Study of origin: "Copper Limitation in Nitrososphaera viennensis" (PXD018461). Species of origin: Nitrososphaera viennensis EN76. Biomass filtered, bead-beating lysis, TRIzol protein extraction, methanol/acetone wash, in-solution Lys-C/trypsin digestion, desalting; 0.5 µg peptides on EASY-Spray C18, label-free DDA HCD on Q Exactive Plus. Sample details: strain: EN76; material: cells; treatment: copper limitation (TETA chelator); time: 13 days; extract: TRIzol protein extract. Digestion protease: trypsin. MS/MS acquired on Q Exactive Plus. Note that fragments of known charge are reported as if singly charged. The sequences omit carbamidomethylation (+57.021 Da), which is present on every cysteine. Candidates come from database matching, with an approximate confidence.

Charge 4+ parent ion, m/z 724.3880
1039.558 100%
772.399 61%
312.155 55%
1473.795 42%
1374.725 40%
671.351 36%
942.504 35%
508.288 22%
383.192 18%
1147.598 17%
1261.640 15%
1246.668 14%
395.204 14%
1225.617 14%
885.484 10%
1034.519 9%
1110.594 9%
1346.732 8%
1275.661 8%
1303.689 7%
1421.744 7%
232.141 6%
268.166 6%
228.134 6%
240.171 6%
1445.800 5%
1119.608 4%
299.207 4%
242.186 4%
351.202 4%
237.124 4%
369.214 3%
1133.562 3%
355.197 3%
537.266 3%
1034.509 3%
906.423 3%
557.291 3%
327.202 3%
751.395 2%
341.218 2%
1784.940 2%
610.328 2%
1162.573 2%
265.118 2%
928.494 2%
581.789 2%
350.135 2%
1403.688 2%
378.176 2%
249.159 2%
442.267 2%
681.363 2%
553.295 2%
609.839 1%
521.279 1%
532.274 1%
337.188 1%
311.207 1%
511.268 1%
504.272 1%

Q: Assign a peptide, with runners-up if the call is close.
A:
1. LKAEDKDYAIVGAVPVDAPGITYIYGR: 99%

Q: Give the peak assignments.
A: internal-VGA at 228.134 | y(2) at 232.141 | internal-TY-CO at 237.124 | b(2) at 242.186 | internal-TY at 265.118 | internal-AVP at 268.166 | internal-PVD at 312.155 | internal-VGAV at 327.202 | internal-AIVG at 341.218 | internal-DYA at 350.135 | internal-PGIT at 369.214 | y(3)-NH3 at 378.176 | internal-PVDA at 383.192 | y(3) at 395.204 | b(4) at 442.267 | y(4) at 508.288 | internal-PGITY at 532.274 | internal-PVDAPG at 537.266 | b(5) at 557.291 | y(5) at 671.351 | y(6) at 772.399 | y(7) at 885.484 | b(18)++ at 928.494 | y(8) at 942.504 | b(9) at 1034.519 | y(9) at 1039.558 | y(10) at 1110.594 | a(10) at 1119.608 | b(10) at 1147.598 | y(11) at 1225.617 | b(11) at 1246.668 | b(12) at 1303.689 | a(13) at 1346.732 | b(13) at 1374.725 | y(13) at 1421.744 | a(14) at 1445.800 | b(14) at 1473.795 | b(17) at 1784.940

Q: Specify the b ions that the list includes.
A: b2, b4, b5, b9, b10, b11, b12, b13, b14, b17 and b18.